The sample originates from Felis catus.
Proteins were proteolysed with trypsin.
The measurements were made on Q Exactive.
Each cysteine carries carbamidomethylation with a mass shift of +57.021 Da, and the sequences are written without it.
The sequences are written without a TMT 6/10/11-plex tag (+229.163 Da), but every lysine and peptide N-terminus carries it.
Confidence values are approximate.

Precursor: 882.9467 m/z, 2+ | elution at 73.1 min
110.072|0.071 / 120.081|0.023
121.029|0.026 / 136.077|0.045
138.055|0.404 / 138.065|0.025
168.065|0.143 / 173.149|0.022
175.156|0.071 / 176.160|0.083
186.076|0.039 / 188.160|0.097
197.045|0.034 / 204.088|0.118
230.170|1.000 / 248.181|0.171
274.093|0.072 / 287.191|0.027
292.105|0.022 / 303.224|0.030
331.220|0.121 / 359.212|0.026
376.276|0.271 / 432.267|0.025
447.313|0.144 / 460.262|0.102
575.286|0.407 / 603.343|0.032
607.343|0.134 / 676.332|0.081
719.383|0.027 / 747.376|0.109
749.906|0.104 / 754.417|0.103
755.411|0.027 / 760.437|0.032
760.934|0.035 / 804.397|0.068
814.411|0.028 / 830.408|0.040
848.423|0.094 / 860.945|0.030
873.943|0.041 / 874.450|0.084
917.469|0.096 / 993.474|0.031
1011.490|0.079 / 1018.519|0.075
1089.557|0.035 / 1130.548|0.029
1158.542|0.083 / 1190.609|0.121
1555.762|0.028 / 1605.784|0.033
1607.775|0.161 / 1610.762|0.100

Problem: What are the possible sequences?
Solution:
1) TEDTATYFCAK - 0.99

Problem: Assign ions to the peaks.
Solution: immonium F at 120.081, immonium Y at 136.077, intact tag at 230.170, a1+ at 303.224, b1+ at 331.220, y1+ at 376.276, a2+ at 432.267, y2+ at 447.313, b2+ at 460.262, b3+ at 575.286, y3+ at 607.343, b4+ at 676.332, b5+ at 747.376, y4+ at 754.417, b6-H2O+ at 830.408, b6+ at 848.423, parent-H2O++ at 873.943, parent-NH3++ at 874.450, y5+ at 917.469, b7-H2O+ at 993.474, b7+ at 1011.490, y6+ at 1018.519, y7+ at 1089.557, b8+ at 1158.542, y8+ at 1190.609

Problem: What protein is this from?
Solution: IgH variable region (A0A291NGT9), residues 107 to 117.

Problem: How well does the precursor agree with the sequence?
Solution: The computed m/z is 882.9476; the error is therefore -1.0 ppm.